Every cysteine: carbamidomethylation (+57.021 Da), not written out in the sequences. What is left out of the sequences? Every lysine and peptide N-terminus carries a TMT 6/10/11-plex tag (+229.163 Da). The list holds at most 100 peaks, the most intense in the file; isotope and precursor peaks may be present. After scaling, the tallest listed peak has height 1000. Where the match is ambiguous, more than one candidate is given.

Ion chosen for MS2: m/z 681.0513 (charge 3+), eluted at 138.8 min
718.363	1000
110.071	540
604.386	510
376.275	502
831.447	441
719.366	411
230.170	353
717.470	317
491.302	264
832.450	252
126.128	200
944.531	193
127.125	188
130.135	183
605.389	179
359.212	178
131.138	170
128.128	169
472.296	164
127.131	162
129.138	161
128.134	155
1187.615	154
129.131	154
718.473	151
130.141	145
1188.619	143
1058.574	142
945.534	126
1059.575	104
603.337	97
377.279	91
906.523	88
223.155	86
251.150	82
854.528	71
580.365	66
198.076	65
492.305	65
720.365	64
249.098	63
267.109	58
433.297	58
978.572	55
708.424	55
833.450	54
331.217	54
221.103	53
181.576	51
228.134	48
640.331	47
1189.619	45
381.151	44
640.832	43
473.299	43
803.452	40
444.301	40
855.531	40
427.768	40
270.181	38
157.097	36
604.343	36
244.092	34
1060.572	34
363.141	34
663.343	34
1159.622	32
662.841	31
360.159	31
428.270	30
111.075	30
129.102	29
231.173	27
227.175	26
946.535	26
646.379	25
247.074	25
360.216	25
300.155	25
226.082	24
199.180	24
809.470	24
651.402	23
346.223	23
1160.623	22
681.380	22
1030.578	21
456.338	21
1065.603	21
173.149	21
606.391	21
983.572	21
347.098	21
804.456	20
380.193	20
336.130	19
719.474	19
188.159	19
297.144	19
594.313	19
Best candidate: EIMDILNEHLLDK
Est. probability: 99%
Mods: only the fixed ones
Error: -0.5 ppm
Intensity explained: 91%
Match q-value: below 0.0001
Protein match: WASH complex subunit 4 (Washc4, Q3UMB9)
Location: 663-675
Order not shown by the fragments: none
Labelled peaks:
376.275	y1
491.302	y2
604.386	y3
717.470	y4
854.528	y5
427.768	y5 2+
983.572	y6
359.212	b1
472.296	b2
603.337	b3
718.363	b4
831.447	b5
944.531	b6
1058.574	b7
1187.615	b8
662.841	b9 2+
331.217	a1
444.301	a2
803.452	a5
1030.578	a7
1159.622	a8
199.180	internal IL-CO
223.155	internal HL-CO
226.082	internal NE-H2O
227.175	internal IL
228.134	internal LN
244.092	internal NE
247.074	internal MD
249.098	internal EH-H2O
251.150	internal HL
267.109	internal EH
360.159	internal IMD
363.141	internal NEH-H2O
380.193	internal EHL
381.151	internal NEH
110.071	immonium H
230.170	tag ion
126.128	tag reporter
127.125	tag reporter
127.131	tag reporter
128.128	tag reporter
128.134	tag reporter
129.131	tag reporter
129.138	tag reporter
130.135	tag reporter
130.141	tag reporter
131.138	tag reporter
111.075	immonium H isotope
231.173	tag ion isotope
360.216	b1 isotope
377.279	y1 isotope
428.270	y5 2+ isotope
473.299	b2 isotope
492.305	y2 isotope
604.343	b3 isotope
605.389	y3 isotope
606.391	y3 2nd isotope
663.343	b9 2+ isotope
718.473	y4 isotope
719.366	b4 isotope
719.474	y4 2nd isotope
720.365	b4 2nd isotope
804.456	a5 isotope
832.450	b5 isotope
833.450	b5 2nd isotope
855.531	y5 isotope
945.534	b6 isotope
946.535	b6 2nd isotope
1059.575	b7 isotope
1060.572	b7 2nd isotope
1160.623	a8 isotope
1188.619	b8 isotope
1189.619	b8 2nd isotope

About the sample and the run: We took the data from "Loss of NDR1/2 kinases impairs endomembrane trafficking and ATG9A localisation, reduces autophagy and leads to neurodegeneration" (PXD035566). Species sampled: Mus musculus. Sample details: strain: C57BL/6J background; material: hippocampus; time: postnatal day 20; extract: total proteome (phospho-enrichment flow-through), high-pH reversed-phase fraction; tmt mix: 5 control and 5 Ndr1/2 double knockout hippocampi; fraction: high-pH fraction 4. Proteolysis: trypsin. Spectra were acquired by HCD fragmentation; the instrument was Orbitrap Eclipse.